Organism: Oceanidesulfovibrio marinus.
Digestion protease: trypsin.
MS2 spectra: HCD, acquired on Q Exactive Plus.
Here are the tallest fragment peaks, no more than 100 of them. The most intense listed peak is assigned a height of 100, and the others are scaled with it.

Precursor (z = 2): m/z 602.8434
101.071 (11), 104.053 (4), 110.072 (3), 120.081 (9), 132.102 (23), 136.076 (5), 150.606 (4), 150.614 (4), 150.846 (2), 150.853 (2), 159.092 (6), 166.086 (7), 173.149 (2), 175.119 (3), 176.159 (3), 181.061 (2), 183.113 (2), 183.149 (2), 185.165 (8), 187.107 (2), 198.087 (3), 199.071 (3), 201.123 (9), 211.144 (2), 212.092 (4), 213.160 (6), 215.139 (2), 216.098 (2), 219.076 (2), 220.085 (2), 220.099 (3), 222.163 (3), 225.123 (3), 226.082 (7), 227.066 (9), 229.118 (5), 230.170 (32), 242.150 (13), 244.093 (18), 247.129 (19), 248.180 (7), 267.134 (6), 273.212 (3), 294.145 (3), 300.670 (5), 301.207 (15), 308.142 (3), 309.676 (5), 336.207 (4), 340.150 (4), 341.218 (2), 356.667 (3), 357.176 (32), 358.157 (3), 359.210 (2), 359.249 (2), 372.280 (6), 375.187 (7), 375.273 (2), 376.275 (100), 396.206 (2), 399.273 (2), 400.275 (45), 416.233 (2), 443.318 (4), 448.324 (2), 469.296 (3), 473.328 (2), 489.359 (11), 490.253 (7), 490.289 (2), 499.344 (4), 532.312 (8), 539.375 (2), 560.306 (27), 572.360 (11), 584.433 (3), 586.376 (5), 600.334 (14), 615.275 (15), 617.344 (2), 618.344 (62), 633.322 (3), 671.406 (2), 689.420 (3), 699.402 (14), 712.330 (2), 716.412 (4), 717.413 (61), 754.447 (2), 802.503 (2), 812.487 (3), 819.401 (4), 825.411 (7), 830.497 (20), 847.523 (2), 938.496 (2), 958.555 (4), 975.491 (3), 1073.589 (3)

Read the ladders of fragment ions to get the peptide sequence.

The precursor is at m/z 602.8434, its charge is 2+, and its neutral mass is 1203.672 Da.

Stepping through the y ions from the C-terminus, beginning from water plus a proton (19.018):
y1 132.102: +113.084 = L/I
y2 247.129: +115.027 = D
y3 375.187: +128.058 = Q
Step from the final y ion to the whole peptide (MH+): 829.49 = residues not identified by this step

b series, N-terminal end first, starting from the mass of a proton (1.007):
b1 301.207: +300.200 = A with the terminal +229.16
b2 400.275: +99.068 = V
b? 618.344: +218.069 = a gap that fits A + M(+15.99), or M + S (order open)
b? 717.413: +99.069 = V
b? 830.497: +113.084 = L/I
b? 958.555: +128.058 = Q
b? 1073.589: +115.034 = D
How far from the last b ion to MH+ minus water? 113.08 = L/I

Combined: (+229.16)-AV{218.069}VLQDL. These steps give only the mass of each gap. Read L as L or I.

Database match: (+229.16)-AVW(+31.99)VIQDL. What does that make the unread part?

218.069: W(+31.99), 218.069 by calculation
Total: 1203.670 Da calculated, 1203.672 Da from the precursor.

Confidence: probable, 90%
Peaks accounted for:
mz,ion
101.071,immonium Q
132.102,y(1)
159.092,immonium W
185.165,int VI-CO
213.160,int VI
216.098,int QD-CO
229.118,y(2)-H2O
230.170,tag ion
242.150,int IQ
244.093,int QD
247.129,y(2)
273.212,a(1)
301.207,b(1)
341.218,int VIQ
357.176,y(3)-H2O
358.157,y(3)-NH3
372.280,a(2)
375.187,y(3)
400.275,b(2)
600.334,b(3)-H2O
618.344,b(3)
689.420,a(4)
699.402,b(4)-H2O
717.413,b(4)
802.503,a(5)
812.487,b(5)-H2O
830.497,b(5)
958.555,b(6)
1073.589,b(7)